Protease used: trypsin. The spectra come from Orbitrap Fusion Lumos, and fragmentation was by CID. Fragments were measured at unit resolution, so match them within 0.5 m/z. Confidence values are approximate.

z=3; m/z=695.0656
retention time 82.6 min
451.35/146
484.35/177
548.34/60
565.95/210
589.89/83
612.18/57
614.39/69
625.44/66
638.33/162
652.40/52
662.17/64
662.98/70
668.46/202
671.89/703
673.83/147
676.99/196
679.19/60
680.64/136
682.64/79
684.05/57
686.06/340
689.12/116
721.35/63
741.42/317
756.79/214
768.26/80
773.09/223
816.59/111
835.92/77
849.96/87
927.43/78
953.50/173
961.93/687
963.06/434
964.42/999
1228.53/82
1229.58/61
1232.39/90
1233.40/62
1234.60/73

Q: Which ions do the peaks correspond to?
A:
484.35 b3++
565.95 b4++
625.44 y5-NH3
662.98 b6-H2O++
671.89 b6++
673.83 y11++
689.12 parent-H2O+++
721.35 b7++
741.42 y6
756.79 b8++
849.96 b9++
953.50 y8
1228.53 y10-NH3
1229.58 y10-NH3 13C

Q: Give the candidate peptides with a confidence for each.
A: {"[TMTpro]-K[TMTpro]TEYPDVAWPLR": 0.99}

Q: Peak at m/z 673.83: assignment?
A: m/z 673.83 is labelled y11++, which refers to the last 11 residues (TEYPDVAWPLR), charge 2+.